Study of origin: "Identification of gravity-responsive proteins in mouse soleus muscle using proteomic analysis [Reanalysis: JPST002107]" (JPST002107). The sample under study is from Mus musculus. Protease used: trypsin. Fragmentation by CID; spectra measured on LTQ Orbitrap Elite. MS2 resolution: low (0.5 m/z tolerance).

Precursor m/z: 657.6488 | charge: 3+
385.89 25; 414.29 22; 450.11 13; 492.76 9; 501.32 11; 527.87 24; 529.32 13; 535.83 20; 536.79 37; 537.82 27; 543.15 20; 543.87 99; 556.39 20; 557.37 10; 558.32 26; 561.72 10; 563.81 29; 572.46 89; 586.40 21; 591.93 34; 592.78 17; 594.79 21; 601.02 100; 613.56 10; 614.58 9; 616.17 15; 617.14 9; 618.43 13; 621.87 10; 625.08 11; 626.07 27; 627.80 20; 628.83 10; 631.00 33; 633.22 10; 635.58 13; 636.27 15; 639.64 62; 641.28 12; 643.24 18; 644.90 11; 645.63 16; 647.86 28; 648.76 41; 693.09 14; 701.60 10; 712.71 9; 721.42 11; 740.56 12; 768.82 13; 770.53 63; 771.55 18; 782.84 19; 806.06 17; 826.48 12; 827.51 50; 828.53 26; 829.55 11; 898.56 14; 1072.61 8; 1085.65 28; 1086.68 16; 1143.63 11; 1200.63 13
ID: (+43.01)-EQIEQVC(+57.02)AAQQGEPRGK
Est. probability: 35%
Alternative assignments: n/a
Matched peaks:
m/z 601.02: b10²⁺
m/z 770.53: b6
m/z 536.79: b9²⁺
m/z 591.93: b10-H2O²⁺
m/z 414.29: b3
m/z 586.40: y5
m/z 543.15: b4
m/z 1200.63: b10
m/z 501.32: b8²⁺
m/z 1072.61: b9